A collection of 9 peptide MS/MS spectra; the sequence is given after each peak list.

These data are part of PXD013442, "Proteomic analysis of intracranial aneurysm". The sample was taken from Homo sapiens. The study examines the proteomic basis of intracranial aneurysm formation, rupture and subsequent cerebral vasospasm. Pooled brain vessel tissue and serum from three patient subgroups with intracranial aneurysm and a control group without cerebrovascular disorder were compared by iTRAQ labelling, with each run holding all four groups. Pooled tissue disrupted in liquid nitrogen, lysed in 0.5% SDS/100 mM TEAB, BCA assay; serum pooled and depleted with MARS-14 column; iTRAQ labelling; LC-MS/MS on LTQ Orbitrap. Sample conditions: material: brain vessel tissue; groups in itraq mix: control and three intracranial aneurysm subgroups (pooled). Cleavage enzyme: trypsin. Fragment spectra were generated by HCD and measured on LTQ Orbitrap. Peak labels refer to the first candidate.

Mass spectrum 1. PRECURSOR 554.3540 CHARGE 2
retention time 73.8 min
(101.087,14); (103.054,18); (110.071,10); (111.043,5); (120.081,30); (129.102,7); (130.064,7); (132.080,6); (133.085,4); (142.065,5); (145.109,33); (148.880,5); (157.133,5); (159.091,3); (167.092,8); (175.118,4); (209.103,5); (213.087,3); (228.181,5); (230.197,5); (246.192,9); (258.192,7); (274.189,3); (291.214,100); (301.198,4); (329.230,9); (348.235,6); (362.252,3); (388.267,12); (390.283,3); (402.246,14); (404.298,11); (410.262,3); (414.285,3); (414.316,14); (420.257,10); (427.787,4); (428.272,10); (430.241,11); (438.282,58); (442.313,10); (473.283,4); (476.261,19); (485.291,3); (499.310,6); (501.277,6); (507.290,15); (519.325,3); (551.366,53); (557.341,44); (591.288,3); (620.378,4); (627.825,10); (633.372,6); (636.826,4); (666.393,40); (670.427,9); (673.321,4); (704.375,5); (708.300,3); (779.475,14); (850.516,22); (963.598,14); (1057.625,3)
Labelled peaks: 120.081 (imm. F) | 145.109 (intact tag) | 230.197 (a1) | 258.192 (b1) | 274.189 (y1-NH3) | 291.214 (y1) | 329.230 (b2) | 414.316 (a3) | 438.282 (y2) | 442.313 (b3) | 551.366 (y3) | 557.341 (b4) | 666.393 (y4) | 670.427 (b5) | 779.475 (y5) | 850.516 (y6)
Assignment: [iTRAQ4plex]-IAIDLFK[iTRAQ4plex] [near certain, 99%]
Modifications: an iTRAQ 4-plex tag on the N-terminus and an iTRAQ 4-plex tag on K7; Bond coverage: 6 of 6; Order taken from the database: none

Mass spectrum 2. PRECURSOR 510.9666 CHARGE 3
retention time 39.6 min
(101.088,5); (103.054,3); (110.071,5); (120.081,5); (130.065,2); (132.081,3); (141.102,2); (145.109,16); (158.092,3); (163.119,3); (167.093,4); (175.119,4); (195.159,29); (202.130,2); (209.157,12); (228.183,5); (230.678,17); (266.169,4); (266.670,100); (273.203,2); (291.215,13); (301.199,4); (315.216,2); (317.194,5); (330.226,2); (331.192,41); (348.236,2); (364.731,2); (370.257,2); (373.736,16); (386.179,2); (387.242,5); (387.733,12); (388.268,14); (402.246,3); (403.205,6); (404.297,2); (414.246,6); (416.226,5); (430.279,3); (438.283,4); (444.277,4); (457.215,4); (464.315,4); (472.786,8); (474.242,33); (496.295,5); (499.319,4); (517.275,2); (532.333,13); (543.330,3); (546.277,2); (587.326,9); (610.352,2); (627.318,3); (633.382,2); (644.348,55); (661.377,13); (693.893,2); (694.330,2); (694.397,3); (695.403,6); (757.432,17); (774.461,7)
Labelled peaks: 145.109 (intact tag) | 158.092 (y1-NH3) | 175.119 (y1) | 209.157 (b1++) | 266.670 (b2++) | 331.192 (b3++) | 386.179 (y3-NH3) | 387.733 (b4++) | 403.205 (y3) | 444.277 (b5++) | 457.215 (y4-NH3) | 472.786 (b6++) | 474.242 (y4) | 532.333 (b2) | 587.326 (y5) | 627.318 (y6-NH3) | 633.382 (a3) | 644.348 (y6) | 661.377 (b3) | 757.432 (y7) | 774.461 (b4)
Assignment: [iTRAQ4plex]-K[iTRAQ4plex]DEILGIANNR [near certain, 99%]
Modifications: an iTRAQ 4-plex tag on the N-terminus and an iTRAQ 4-plex tag on K1; Bond coverage: 9 of 10; Order taken from the database: none

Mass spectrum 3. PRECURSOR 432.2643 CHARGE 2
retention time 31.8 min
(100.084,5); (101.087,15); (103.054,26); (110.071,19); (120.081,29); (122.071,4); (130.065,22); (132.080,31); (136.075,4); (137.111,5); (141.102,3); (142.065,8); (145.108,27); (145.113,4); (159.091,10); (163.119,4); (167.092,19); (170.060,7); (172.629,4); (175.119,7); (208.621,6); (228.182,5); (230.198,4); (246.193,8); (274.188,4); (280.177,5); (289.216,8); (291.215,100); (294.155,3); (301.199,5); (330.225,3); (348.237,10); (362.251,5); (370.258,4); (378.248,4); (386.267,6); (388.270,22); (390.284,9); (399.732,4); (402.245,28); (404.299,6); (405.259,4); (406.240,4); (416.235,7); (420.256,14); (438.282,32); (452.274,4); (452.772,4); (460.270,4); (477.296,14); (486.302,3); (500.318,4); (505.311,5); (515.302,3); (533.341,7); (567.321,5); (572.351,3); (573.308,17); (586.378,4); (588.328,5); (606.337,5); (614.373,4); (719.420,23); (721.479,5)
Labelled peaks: 145.108 (intact tag) | 274.188 (y1-NH3) | 291.215 (y1) | 330.225 (y2-H2O) | 348.237 (y2) | 405.259 (y3) | 573.308 (b6)
Assignment: [iTRAQ4plex]-TAAAGGK[iTRAQ4plex] [very likely, 85%]
Modifications: an iTRAQ 4-plex tag on the N-terminus and an iTRAQ 4-plex tag on K7; Bond coverage: 3 of 6; Order taken from the database: T1-A4

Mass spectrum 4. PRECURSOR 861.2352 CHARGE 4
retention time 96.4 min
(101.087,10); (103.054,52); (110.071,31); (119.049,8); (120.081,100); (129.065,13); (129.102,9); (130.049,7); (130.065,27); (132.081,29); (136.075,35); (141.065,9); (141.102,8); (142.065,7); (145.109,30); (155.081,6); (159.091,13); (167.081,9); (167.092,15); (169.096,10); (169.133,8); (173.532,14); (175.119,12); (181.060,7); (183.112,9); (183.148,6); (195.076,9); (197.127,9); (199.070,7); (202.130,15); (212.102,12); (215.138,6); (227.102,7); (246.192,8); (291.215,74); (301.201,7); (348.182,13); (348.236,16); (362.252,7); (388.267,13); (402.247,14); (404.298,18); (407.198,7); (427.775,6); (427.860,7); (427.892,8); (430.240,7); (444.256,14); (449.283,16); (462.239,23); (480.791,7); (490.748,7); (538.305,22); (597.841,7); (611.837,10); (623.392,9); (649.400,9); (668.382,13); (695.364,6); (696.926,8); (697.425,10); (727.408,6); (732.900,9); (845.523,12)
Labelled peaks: 120.081 (imm. F) | 145.109 (intact tag) | 202.130 (b1) | 291.215 (y1) | 348.236 (y2) | 449.283 (y3) | 480.791 (b6++) | 538.305 (b7++) | 611.837 (b8++) | 623.392 (y10++) | 649.400 (y5) | 668.382 (b9++) | 696.926 (y11++) | 697.425 (y11++ isotope) | 727.408 (int(PIK[iTRAQ4plex]ED)) | 732.900 (b10++) | 845.523 (y7)
Assignment: [iTRAQ4plex]-GFPIK[iTRAQ4plex]EDFLEQSEQLFGAK[iTRAQ4plex]PVSLTGK[iTRAQ4plex] [near certain, 99%]
Modifications: an iTRAQ 4-plex tag on the N-terminus, an iTRAQ 4-plex tag on K5, an iTRAQ 4-plex tag on K19 and an iTRAQ 4-plex tag on K26; Bond coverage: 13 of 25; Order taken from the database: F2-E6, Q11-L15, G17-K19, P20-V21, S22-L23

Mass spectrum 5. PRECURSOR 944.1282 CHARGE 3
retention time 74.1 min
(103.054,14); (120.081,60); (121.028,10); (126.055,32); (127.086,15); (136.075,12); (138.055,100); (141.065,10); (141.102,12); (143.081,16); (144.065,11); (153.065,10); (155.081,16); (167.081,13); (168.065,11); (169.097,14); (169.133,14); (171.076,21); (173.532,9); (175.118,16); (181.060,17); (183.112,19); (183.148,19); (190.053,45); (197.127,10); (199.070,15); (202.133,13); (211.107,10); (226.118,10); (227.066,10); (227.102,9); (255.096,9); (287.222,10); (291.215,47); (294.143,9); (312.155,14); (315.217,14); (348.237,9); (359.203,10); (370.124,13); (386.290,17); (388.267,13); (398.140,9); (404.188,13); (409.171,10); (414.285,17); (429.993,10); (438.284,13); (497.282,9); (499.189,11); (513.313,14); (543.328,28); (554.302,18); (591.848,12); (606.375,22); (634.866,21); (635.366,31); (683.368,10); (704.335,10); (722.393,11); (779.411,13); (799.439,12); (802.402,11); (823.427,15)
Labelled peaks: 120.081 (imm. F) | 190.053 (b1) | 255.096 (b2-CH4SO) | 291.215 (y1) | 359.203 (y5-NH3++) | 370.124 (b3-CH4SO) | 438.284 (y2) | 606.375 (y4) | 634.866 (y10++) | 635.366 (y10++ isotope) | 683.368 (y11-H2O++) | 779.411 (y13++)
Assignment: [Acetyl]-M[Oxidation]EDLDQSPLVSSSDSPPRPQPAFK[iTRAQ4plex] [very likely, 90%]
Modifications: acetylation on the N-terminus, oxidation on M1 and an iTRAQ 4-plex tag on K24; Bond coverage: 6 of 23; Order taken from the database: E2-S11, S12-D14, S15-Q20, P21-A22

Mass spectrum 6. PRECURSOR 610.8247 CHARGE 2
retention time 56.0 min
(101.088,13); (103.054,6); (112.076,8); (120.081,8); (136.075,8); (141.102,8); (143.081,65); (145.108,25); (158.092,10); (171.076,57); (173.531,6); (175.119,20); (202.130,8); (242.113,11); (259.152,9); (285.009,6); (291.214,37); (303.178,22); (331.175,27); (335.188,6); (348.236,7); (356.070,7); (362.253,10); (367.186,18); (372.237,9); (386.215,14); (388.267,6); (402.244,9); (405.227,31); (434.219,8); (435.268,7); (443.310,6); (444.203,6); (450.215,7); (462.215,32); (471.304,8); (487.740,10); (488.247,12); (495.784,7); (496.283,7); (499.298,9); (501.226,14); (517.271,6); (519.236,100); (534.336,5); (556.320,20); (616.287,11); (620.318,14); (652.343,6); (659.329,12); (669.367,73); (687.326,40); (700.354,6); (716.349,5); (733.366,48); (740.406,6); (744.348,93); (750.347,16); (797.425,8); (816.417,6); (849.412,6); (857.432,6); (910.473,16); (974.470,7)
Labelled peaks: 145.108 (intact tag) | 158.092 (y1-NH3) | 175.119 (y1) | 259.152 (b1) | 372.237 (b2) | 405.227 (y3) | 443.310 (a3) | 471.304 (b3) | 750.347 (y6) | 816.417 (b6) | 849.412 (y7)
Assignment: [iTRAQ4plex]-NLVTEDVMR [very likely, 90%]
Modifications: an iTRAQ 4-plex tag on the N-terminus; Bond coverage: 5 of 8; Order taken from the database: T4-D6, V7-M8

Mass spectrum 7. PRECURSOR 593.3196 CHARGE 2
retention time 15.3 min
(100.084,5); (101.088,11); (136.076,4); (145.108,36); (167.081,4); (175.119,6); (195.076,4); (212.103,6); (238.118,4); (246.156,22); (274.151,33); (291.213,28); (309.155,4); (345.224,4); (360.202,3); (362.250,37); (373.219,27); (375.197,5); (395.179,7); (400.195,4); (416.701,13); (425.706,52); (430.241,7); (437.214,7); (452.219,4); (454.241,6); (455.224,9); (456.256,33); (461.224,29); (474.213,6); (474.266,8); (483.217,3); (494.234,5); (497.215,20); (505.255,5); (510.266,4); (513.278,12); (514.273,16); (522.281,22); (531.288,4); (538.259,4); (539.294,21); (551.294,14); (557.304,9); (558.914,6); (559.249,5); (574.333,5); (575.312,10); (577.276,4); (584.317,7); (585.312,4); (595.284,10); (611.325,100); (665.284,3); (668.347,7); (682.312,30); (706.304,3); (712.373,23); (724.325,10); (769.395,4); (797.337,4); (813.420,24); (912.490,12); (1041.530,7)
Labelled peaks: 145.108 (intact tag) | 175.119 (y1) | 246.156 (a1) | 274.151 (b1) | 309.155 (int(PPN)) | 345.224 (a2) | 373.219 (b2) | 400.195 (y3-NH3) | 437.214 (int(PPNQ)) | 456.256 (b3-H2O) | 474.266 (b3) | 514.273 (y4) | 557.304 (b4-H2O) | 575.312 (b4) | 584.317 (precursor-H2O++) | 611.325 (y5) | 712.373 (y6) | 813.420 (y7) | 912.490 (y8)
Assignment: [iTRAQ4plex]-EVTTPPNQR [near certain, 99%]
Modifications: an iTRAQ 4-plex tag on the N-terminus; Bond coverage: 6 of 8; Order taken from the database: P6-Q8

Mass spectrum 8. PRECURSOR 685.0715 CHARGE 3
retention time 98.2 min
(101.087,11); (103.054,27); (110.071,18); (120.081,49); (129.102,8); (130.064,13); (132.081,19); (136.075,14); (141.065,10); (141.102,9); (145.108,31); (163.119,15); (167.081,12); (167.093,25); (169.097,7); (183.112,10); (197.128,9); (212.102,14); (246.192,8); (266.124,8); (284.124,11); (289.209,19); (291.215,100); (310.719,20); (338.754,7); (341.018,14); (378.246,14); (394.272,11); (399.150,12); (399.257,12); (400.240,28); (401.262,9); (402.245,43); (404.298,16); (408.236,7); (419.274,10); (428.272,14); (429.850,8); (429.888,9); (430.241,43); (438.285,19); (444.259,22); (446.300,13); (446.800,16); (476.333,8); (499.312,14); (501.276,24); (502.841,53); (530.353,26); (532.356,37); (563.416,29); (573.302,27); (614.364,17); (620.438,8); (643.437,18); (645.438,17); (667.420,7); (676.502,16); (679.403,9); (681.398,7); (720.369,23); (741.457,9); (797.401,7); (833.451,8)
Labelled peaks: 120.081 (imm. F) | 291.215 (y1) | 338.754 (y3++) | 394.272 (y4-NH3++) | 444.259 (b3) | 446.300 (y5++) | 502.841 (y6++) | 563.416 (y2) | 573.302 (b4) | 667.420 (y9++) | 676.502 (y3) | 679.403 (precursor-NH3+++) | 720.369 (b5) | 833.451 (b6)
Assignment: [iTRAQ4plex]-IGEEFLTDLSQLK[iTRAQ4plex]K[iTRAQ4plex] [near certain, 99%]
Modifications: an iTRAQ 4-plex tag on the N-terminus, an iTRAQ 4-plex tag on K13 and an iTRAQ 4-plex tag on K14; Bond coverage: 9 of 13; Order taken from the database: I1-E3, T7-D8, S10-Q11

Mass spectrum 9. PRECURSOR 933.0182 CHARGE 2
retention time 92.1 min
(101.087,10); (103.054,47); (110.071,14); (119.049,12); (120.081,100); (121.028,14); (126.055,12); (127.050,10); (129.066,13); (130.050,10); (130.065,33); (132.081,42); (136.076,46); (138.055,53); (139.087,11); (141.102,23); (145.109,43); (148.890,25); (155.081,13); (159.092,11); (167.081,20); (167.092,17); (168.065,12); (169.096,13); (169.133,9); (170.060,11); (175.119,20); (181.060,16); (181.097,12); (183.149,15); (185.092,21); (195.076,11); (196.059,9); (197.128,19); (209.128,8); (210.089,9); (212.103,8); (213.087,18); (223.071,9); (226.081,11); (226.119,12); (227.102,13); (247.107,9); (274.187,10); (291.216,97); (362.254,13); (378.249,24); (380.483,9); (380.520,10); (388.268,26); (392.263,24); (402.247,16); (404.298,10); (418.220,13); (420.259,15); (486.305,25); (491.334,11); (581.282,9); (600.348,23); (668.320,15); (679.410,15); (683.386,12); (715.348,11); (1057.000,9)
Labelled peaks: 145.109 (intact tag) | 159.092 (imm. W) | 274.187 (y1-NH3) | 291.216 (y1) | 378.249 (y2) | 486.305 (b3) | 491.334 (y3) | 600.348 (b4) | 679.410 (y5)
Assignment: [iTRAQ4plex]-LLDNWDTLASTLSK[iTRAQ4plex] [very likely, 90%]
Modifications: an iTRAQ 4-plex tag on the N-terminus and an iTRAQ 4-plex tag on K14; Bond coverage: 6 of 13; Order taken from the database: L1-D3, W5-A9, S10-T11